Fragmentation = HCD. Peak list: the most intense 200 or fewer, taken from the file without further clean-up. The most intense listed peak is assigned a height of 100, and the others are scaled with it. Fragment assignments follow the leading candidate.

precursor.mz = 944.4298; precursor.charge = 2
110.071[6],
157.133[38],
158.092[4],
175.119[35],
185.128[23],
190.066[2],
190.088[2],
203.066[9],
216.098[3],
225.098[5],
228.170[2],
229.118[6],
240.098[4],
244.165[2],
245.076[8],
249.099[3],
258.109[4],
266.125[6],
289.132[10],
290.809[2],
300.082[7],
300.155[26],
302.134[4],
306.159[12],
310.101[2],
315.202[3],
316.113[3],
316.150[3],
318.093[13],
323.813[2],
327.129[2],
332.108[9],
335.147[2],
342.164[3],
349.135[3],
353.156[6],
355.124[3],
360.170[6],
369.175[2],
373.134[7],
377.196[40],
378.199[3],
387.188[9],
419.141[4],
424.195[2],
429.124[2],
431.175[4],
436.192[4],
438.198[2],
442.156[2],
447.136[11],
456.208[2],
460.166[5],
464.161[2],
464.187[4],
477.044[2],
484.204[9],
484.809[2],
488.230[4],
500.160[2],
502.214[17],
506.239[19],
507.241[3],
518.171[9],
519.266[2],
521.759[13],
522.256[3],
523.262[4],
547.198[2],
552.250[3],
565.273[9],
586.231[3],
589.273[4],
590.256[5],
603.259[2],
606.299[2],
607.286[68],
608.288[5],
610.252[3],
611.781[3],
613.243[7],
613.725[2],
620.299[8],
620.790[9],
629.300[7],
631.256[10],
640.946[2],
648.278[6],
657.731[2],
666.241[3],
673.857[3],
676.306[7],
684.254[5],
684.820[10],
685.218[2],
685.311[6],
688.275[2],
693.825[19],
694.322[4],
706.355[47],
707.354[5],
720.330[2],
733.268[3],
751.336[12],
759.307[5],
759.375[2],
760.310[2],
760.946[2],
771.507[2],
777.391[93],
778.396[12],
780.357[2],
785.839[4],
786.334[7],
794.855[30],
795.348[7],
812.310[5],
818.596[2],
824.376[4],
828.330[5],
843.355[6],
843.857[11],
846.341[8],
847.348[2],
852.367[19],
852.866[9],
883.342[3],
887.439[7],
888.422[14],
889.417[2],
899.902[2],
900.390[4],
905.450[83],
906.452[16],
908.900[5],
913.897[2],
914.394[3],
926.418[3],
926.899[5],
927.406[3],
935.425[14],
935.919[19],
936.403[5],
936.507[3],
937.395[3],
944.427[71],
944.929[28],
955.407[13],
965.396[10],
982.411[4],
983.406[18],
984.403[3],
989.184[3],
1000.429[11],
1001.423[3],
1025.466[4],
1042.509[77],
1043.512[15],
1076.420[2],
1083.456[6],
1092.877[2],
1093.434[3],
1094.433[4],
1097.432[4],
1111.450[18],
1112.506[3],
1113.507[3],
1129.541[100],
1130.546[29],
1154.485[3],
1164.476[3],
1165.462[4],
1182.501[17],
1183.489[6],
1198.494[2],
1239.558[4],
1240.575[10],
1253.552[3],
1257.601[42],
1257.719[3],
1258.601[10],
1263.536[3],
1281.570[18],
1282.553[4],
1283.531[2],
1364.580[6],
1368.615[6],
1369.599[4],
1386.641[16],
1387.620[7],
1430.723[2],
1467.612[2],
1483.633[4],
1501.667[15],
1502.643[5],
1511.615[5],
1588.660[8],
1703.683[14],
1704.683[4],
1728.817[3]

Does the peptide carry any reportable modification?
No, none.

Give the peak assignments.
110.071 immonium H, 157.133 a2, 158.092 y1-NH3, 175.119 y1, 185.128 b2, 203.066 int DS, 216.098 int QS, 225.098 int SH, 229.118 int LD, 240.098 int EQ-H2O, 245.076 int DE, 258.109 int EQ, 266.125 int HQ, 289.132 y2-NH3, 300.082 int DSD-H2O, 300.155 b3, 302.134 int TEA, 306.159 y2, 316.150 int LDS, 318.093 int DSD, 332.108 int SDE, 335.147 int QSH-H2O, 353.156 int QSH, 355.124 int DEQ-H2O, 360.170 y3-NH3, 369.175 b4-H2O, 373.134 int DEQ, 377.196 y3, 378.199 y3 M+1, 387.188 b4, 424.195 int SHQA, 431.175 int LDSD, 447.136 int DSDE, 460.166 int SDEQ, 484.204 b5-H2O, 488.230 y4-H2O, 502.214 b5, 506.239 y4, 507.241 y4 M+1, 521.759 y9²⁺, 522.256 y9²⁺ M+1, 565.273 y10²⁺, 589.273 y5-H2O, 590.256 y5-NH3, 603.259 a6, 607.286 y5, 608.288 y5 M+1, 613.243 b6-H2O, 620.299 y11-H2O²⁺, 620.790 y11-NH3²⁺, 629.300 y11²⁺, 631.256 b6, 684.820 y12-H2O²⁺, 685.311 y12-NH3²⁺, 693.825 y12²⁺, 694.322 y12²⁺ M+1, 706.355 y6, 707.354 y6 M+1, 751.336 y13²⁺, 759.375 y7-H2O, 777.391 y7, 778.396 y7 M+1, 786.334 y14-NH3²⁺, 794.855 y14²⁺, 828.330 b8-H2O, 843.355 y15-H2O²⁺, 843.857 y15-NH3²⁺, 846.341 b8, 847.348 b8 M+1, 852.367 y15²⁺, 852.866 y15²⁺ M+1, 887.439 y8-H2O, 888.422 y8-NH3, 899.902 y16-H2O²⁺, 900.390 y16-NH3²⁺, 905.450 y8, 906.452 y8 M+1, 935.425 p-H2O²⁺, 935.919 p-NH3²⁺, 944.427 p²⁺, 944.929 p²⁺ M+1, 955.407 a9, 965.396 b9-H2O, 983.406 b9, 984.403 b9 M+1, 1042.509 y9, 1043.512 y9 M+1, 1094.433 b10-NH3, 1112.506 y10-NH3, 1113.507 y10-NH3 M+1, 1129.541 y10, 1130.546 y10 M+1, 1182.501 b11, 1240.575 y11-NH3, 1257.601 y11, 1258.601 y11 M+1, 1281.570 b12, 1386.641 y12, 1501.667 y13

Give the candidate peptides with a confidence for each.
ALDSDEQSHQAVTEAMR [99%]

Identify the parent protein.
Unconventional myosin-Ig (MYO1G, B0I1T2), residues 244 to 260.

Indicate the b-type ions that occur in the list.
b2, b3, b4, b5, b6, b8, b9, b11 and b12.

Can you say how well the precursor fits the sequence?
Taking 944.4287 as the calculated m/z, the error equals +1.2 ppm.

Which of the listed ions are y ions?
y1, y2, y3, y4, y5, y6, y7, y8, y9, y10, y11, y12, y13, y14 and y15.